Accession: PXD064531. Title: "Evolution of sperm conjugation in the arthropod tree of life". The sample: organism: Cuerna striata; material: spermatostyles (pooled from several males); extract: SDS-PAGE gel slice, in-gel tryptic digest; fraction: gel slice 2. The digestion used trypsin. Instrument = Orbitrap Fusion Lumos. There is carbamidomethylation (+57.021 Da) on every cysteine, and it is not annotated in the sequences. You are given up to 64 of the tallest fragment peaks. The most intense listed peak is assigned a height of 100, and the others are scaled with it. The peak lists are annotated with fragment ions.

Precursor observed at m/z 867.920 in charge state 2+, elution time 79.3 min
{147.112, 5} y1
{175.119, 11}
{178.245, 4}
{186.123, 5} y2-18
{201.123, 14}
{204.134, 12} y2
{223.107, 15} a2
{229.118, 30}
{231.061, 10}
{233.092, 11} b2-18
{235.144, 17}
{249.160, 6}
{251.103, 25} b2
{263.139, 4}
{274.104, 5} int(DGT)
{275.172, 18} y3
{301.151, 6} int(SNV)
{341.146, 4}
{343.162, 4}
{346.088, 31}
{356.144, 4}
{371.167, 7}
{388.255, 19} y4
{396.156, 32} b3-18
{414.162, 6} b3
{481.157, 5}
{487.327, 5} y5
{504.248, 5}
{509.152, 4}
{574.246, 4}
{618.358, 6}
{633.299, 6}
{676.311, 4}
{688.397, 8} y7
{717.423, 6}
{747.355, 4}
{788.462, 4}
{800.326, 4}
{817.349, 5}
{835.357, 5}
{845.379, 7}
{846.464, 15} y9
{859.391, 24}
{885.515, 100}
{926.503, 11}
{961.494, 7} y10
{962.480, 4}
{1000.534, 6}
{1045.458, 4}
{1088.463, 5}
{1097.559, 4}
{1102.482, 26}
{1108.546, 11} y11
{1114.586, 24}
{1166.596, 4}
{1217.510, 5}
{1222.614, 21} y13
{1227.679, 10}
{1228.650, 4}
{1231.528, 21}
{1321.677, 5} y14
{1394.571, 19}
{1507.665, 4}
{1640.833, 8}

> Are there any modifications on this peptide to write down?
No, nothing to report.

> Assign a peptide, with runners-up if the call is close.
YSYVGGFDGTSNVLAGK
Certainty: 0.99
Runners-up: nothing close

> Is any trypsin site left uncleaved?
No, none.

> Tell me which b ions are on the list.
b2 and b3.

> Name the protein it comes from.
Nicotinate phosphoribosyltransferase (g.33850, A0A1B6FY86, Cuerna arida), residues 197 to 213 (not unique: other genes encoding it, 1).

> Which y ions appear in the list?
y1, y2, y3, y4, y5, y7, y9, y10, y11, y13 and y14.